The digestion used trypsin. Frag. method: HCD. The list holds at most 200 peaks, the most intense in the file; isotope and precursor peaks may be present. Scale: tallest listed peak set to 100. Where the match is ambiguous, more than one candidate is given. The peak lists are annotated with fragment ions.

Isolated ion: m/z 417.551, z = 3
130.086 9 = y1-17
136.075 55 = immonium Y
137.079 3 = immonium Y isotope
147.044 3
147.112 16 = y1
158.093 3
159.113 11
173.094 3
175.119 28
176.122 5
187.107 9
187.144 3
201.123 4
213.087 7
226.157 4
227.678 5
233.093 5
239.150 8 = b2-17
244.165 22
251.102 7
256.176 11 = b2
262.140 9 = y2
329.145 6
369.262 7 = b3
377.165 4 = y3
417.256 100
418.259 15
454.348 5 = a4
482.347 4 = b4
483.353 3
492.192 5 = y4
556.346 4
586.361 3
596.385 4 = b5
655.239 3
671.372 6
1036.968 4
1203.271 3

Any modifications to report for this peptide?
The answer is no.

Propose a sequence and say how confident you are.
#1 VRIINYDDDK (0.99)

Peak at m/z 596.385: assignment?
The peak at m/z 596.385 comes from b5, that is, the first 5 residues (VRIIN), charge 1+.

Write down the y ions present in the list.
y1, y2, y3 and y4.